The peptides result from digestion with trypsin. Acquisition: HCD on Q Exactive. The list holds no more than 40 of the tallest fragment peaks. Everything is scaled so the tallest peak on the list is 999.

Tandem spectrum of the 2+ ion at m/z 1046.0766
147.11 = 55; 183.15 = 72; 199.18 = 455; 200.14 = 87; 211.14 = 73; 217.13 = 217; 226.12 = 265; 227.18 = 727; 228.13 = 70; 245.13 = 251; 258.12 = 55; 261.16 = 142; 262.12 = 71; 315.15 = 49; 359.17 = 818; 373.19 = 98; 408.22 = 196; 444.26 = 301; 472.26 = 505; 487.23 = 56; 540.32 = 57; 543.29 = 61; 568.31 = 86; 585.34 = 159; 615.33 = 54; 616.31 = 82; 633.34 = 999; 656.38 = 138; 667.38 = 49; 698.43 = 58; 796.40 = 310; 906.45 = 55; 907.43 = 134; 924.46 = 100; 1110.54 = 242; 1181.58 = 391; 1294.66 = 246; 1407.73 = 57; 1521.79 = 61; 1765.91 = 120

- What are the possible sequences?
  ILVPFNIIAWQYPQFNK (prob. 99%)

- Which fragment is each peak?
  633.34 y5
359.17 int PFN
227.18 b2
472.26 int PFNI
199.18 a2
1181.58 y9
796.40 y6
226.12 int PQ
245.13 int PF
1294.66 y10
1110.54 y8
217.13 int PF-CO
408.22 y3
585.34 int PFNII
261.16 y2
656.38 int PFNIIA
907.43 y7-NH3
1765.91 y14
924.46 y7
373.19 int PQF
200.14 int NI-CO
616.31 y5-NH3
262.12 int FN
228.13 int NI
1521.79 y12
1407.73 y11
487.23 int PQFN
147.11 y1
258.12 int AW
667.38 b6-NH3
315.15 int WQ